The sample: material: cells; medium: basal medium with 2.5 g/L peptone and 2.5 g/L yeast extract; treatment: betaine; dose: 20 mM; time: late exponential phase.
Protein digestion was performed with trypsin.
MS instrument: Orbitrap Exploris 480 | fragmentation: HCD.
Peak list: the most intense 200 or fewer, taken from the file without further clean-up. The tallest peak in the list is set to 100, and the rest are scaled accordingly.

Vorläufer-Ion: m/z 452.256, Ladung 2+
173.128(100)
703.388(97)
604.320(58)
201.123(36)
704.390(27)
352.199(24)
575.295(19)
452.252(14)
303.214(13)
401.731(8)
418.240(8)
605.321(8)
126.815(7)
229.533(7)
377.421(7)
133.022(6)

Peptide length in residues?
7 residues in total.

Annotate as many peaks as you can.
303.214 -> y2, 418.240 -> y3, 604.320 -> y4, 703.388 -> y5, 352.199 -> y5^2+, 401.731 -> y6^2+, 201.123 -> b2, 173.128 -> a2, 452.252 -> p^2+, 605.321 -> y4 iso1, 704.390 -> y5 iso1

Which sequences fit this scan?
1. TVVWDRK (confident)

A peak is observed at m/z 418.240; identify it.
The peak at m/z 418.240 belongs to y3, i.e. the last 3 residues (DRK), charge 1+.